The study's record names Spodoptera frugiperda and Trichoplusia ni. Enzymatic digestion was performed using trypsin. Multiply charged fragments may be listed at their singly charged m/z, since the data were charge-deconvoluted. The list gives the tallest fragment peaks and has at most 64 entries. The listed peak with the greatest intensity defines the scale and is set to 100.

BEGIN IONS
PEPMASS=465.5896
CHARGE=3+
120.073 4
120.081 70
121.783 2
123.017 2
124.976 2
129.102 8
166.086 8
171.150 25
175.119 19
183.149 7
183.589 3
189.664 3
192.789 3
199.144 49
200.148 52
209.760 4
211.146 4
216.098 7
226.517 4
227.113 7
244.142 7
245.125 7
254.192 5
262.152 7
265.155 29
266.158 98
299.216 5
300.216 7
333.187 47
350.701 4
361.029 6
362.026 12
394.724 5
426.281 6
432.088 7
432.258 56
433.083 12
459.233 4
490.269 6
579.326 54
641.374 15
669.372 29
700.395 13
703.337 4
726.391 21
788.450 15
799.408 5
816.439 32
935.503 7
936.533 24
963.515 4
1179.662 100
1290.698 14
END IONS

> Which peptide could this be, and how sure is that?
1. SQSRPIFFVASR (0.99)

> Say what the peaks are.
120.08: imm. F, 175.12: y1, 183.15: int PI-CO, 211.15: int PI, 216.10: b2, 244.14: y2-H2O, 245.13: y2-NH3, 262.15: y2, 333.19: y3, 432.26: y4, 459.23: b4, 579.33: y5, 641.37: a6, 669.37: b6, 726.39: y6, 799.41: b7-NH3, 816.44: b7, 936.53: y8, 963.52: b8, 1179.66: y10, 1290.70: y11-NH3